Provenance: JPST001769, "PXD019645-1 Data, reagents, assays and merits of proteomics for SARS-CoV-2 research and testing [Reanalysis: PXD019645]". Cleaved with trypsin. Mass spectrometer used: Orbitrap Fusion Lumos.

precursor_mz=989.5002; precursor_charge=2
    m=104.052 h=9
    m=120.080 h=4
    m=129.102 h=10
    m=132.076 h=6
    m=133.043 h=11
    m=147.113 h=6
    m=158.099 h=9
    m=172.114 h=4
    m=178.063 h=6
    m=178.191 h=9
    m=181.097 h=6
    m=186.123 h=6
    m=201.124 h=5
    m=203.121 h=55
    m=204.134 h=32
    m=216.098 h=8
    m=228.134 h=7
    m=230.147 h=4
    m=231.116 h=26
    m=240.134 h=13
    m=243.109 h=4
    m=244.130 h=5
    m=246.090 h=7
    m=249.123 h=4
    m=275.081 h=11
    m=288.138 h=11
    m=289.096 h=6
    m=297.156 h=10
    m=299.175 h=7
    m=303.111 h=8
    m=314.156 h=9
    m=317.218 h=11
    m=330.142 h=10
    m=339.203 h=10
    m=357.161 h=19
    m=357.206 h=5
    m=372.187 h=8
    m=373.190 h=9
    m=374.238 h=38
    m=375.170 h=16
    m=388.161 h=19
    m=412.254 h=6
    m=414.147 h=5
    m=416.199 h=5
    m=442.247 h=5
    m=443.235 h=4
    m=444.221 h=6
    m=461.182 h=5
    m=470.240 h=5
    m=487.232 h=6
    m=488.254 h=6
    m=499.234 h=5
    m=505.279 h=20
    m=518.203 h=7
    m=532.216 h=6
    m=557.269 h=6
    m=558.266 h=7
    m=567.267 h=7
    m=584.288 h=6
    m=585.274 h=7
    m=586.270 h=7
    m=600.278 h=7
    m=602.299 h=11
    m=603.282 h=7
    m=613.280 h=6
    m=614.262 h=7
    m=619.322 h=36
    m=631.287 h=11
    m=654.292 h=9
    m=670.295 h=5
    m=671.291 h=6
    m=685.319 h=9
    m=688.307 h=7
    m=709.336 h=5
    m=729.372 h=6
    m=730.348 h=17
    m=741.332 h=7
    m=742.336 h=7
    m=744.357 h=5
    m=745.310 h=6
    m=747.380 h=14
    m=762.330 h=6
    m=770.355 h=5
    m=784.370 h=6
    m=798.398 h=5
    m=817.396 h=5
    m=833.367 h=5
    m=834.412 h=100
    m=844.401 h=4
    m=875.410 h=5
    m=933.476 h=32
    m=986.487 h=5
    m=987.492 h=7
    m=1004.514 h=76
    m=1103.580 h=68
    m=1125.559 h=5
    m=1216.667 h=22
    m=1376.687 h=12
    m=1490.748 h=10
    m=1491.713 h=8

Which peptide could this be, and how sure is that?
MVGSLNC[Carbamidomethyl]IVAVSQNMGIGK
Confidence in the match: confident, 99%

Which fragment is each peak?
M immonium at 104.052; y1-H2O at 129.102; C(cam) immonium at 133.043; y1 at 147.113; y2-H2O at 186.123; int. SL at 201.124; a2 at 203.121; y2 at 204.134; int. SQ at 216.098; int. LN at 228.134; b2 at 231.116; int. QN at 243.109; int. VGS at 244.130; int. NM at 246.090; int. NC[Carbamidomethyl] at 275.081; b3 at 288.138; int. NMG at 303.111; y3 at 317.218; int. SQN at 330.142; b4-H2O at 357.161; y4-NH3 at 357.206; int. GSLN at 372.187; int. C[Carbamidomethyl]IV at 373.190; y4 at 374.238; b4 at 375.170; int. LNC[Carbamidomethyl] at 388.161; int. SQNM at 461.182; b5-H2O at 470.240; int. NC[Carbamidomethyl]IV at 487.232; b5 at 488.254; y5 at 505.279; b6-H2O at 584.288; b6-NH3 at 585.274; b6 at 602.299; y6 at 619.322; y7-NH3 at 730.348; b7-NH3 at 745.310; y7 at 747.380; b7 at 762.330; y8-NH3 at 817.396; y8 at 834.412; b8 at 875.410; y9 at 933.476; y10-NH3 at 987.492; y10 at 1004.514; y11 at 1103.580; y12 at 1216.667; y13 at 1376.687; y14 at 1490.748

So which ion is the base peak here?
Peak at m/z 834.412, assigned y8: the last 8 residues (SQNMGIGK), charge 1+.

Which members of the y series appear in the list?
y1, y2, y3, y4, y5, y6, y7, y8, y9, y10, y11, y12, y13 and y14.